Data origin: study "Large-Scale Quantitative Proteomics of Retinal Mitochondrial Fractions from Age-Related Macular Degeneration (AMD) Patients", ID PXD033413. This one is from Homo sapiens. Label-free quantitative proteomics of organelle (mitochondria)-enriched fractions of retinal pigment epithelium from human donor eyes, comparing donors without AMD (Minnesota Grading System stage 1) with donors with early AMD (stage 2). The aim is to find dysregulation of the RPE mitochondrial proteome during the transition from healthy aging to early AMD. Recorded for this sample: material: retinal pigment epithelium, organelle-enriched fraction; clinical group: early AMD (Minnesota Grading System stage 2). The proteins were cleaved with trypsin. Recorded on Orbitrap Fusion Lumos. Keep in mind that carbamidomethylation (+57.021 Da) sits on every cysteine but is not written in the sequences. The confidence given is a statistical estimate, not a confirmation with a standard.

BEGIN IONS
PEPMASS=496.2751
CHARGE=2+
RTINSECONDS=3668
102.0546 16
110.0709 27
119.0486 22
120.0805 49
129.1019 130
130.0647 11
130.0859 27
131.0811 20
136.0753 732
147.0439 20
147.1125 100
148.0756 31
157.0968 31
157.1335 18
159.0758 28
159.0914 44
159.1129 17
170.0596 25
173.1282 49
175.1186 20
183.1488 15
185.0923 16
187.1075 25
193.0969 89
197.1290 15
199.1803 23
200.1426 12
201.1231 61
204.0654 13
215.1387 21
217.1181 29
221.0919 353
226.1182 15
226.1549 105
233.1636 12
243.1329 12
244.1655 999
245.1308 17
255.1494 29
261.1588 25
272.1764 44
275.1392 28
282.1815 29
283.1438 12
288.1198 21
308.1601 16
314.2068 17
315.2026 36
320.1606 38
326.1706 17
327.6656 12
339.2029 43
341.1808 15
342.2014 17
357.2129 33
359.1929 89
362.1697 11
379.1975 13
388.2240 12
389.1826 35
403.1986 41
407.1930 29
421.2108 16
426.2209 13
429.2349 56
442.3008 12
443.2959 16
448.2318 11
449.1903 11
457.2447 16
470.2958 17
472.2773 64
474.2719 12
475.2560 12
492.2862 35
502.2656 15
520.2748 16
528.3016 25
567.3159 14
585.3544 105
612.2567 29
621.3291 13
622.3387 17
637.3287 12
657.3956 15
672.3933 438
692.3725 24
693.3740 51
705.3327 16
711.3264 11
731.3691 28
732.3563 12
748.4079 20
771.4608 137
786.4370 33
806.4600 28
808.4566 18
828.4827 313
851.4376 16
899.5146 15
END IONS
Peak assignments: y1 +K (147.11) | y2 +P (244.17) | y3 +D (359.19) | y4 +I (472.28) | y6 +SL (672.39) | y7 +V (771.46) | y8 +G (828.48) | b2 +YG (221.09) | b3 +V (320.16) | b4 +S (407.19) | b5 +L (520.27) | y1-H2O (129.10) | y1-NH3 (130.09) | y2-H2O (226.15) | y3-H2O (341.18) | b4-H2O (389.18) | b5-H2O (502.27) | a2 (193.10) | a4 (379.20) | internal GV (157.10) | internal VS-CO (159.11) | internal SL-CO (173.13) | internal VS (187.11) | internal SL (201.12) | internal SLI (314.21) | internal IDP (326.17) | internal LID (342.20) | internal GVSL (357.21) | internal SLID (429.23) | immonium Y (136.08)
Candidates, best first:
- YGVSLIDPK: 0.99
Mods: none
Precursor mass error: -3.0 ppm
Matched intensity: 72%
Observed mass: 990.536 Da